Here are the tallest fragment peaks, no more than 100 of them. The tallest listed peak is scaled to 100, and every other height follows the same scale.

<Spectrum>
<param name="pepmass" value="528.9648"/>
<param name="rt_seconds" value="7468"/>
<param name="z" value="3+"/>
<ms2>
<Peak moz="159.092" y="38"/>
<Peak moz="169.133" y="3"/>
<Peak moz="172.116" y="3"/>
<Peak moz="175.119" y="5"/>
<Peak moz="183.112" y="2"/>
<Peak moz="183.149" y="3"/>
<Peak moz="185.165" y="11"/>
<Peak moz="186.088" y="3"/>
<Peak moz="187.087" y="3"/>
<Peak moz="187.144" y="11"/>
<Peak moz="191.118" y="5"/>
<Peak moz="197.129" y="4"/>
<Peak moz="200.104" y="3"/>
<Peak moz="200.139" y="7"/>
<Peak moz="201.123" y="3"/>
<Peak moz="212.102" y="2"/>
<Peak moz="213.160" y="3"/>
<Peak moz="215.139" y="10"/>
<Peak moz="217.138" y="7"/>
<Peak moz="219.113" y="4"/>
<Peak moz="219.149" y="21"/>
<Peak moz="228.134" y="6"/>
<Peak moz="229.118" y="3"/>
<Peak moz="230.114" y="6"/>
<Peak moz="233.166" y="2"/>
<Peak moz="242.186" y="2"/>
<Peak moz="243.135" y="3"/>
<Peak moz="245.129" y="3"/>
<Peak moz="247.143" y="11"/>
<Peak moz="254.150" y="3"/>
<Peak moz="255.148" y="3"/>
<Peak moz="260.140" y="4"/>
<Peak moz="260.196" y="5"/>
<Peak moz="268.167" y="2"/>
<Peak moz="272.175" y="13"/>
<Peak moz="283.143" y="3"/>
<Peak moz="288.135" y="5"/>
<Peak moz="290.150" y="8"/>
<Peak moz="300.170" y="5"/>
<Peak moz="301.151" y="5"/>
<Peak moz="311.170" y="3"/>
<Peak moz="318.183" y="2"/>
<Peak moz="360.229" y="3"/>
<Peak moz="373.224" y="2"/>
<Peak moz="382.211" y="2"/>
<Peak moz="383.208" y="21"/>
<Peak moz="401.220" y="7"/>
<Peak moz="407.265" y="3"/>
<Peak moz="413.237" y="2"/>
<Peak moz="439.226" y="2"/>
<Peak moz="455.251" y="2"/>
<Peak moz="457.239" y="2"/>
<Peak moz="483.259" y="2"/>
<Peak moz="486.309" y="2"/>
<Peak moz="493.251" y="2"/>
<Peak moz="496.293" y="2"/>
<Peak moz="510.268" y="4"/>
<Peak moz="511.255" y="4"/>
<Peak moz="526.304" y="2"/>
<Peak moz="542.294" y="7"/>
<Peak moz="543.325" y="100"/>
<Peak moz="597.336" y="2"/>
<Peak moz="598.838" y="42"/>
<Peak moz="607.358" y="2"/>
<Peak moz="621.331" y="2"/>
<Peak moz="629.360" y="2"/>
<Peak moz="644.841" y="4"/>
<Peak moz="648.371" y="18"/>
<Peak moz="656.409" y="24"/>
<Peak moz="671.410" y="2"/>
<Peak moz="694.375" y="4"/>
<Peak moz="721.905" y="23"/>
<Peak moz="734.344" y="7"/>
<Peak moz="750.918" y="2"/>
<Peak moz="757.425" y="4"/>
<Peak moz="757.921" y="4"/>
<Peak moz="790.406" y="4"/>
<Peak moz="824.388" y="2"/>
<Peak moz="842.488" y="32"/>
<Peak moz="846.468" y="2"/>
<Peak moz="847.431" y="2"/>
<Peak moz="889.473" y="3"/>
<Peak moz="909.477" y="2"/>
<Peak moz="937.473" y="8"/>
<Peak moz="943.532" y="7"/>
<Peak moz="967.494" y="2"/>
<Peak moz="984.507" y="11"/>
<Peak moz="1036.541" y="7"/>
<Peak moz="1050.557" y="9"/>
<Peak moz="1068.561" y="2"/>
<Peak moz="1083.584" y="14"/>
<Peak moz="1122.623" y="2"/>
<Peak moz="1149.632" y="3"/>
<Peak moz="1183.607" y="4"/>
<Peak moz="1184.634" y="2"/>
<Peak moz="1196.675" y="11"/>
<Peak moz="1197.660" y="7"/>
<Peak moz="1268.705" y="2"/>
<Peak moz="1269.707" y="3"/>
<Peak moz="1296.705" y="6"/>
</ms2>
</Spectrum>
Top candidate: AAFVIVYREEFLK (confidence 99%)
Explained intensity: 22% | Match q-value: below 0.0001 | From protein: Bacterio-opsin activator (aq_2056, O67839) | Residues: 48-60 | Species: Aquifex aeolicus
Marked peaks:
242.19  y2-H2O
260.20  y2
290.15  b3
318.18  int AFV
360.23  int FVI
407.27  y3
542.29  y8^2
598.84  y9^2
648.37  y10^2
721.91  y11^2
757.43  y12^2
757.92  y12^2 13C
967.49  y7-NH3
984.51  y7
1083.58  y8
1196.68  y9

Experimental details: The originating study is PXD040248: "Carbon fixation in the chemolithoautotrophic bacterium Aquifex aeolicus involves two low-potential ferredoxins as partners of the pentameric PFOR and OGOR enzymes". The specimen is from Aquifex aeolicus. Experimental condition: strain: VF5; material: cells; medium: SME mineral medium with thiosulfate under H2/CO2; time: late exponential phase; extract: total protein extract (5% SDS), S-Trap digestion. Cleavage enzyme: trypsin. Acquisition details: instrument Q Exactive, fragmentation HCD.